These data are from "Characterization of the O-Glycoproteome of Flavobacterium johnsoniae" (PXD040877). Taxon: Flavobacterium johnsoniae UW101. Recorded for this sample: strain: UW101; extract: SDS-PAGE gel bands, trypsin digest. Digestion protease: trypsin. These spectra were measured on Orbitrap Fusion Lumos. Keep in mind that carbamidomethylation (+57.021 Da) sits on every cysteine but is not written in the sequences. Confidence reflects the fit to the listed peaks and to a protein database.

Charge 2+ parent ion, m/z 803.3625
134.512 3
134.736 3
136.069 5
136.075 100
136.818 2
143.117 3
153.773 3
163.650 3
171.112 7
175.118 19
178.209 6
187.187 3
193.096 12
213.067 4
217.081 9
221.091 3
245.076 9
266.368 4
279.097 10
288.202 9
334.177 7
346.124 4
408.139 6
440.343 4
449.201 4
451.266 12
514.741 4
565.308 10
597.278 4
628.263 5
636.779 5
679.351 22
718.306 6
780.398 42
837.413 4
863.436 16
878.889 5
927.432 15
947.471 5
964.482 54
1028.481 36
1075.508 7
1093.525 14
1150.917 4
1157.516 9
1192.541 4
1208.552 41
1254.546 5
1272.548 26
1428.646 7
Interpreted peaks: {"y1": 175.118, "y2": 288.202, "y3": 451.266, "y4": 565.308, "y5": 679.351, "y6": 780.398, "y7": 927.432, "y8": 1028.481, "y8^2+": 514.741, "y9": 1157.516, "y10": 1272.548, "y10^2+": 636.779, "y11^2+": 718.306, "b2": 171.112, "b3": 334.177, "b4": 449.201, "y7-CH4SO": 863.436, "y8-CH4SO": 964.482, "y9-CH4SO": 1093.525, "y10-CH4SO": 1208.552, "y10-H2O": 1254.546, "y10-NH3^2+": 628.263, "a2": 143.117, "int(GY-CO)": 193.096, "int(N[+0.9840]E-CO)": 217.081, "int(GY)": 221.091, "int(N[+0.9840]E)": 245.076, "int(YN[+0.9840])": 279.097, "int(N[+0.9840]ET)": 346.124, "int(YN[+0.9840]E)": 408.139, "immonium Y": 136.075}
Candidate: LGYN[+0.9840]ETM[+15.9949]TNNYLR [confident, 99%]
PTMs: deamidation on N4 and oxidation on M7 | Molecular formula: C68H104N18O25S | Calculated mass: 1604.7141 Da | Precursor error: -2.3 ppm | Intensity explained: 87% | Cleavages seen: 11 of 12 | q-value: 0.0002 | From protein: GldJ (gldJ, A5FJM9) | Location: 143-155 | Organism: Flavobacterium johnsoniae | Order taken from the database: L1-G2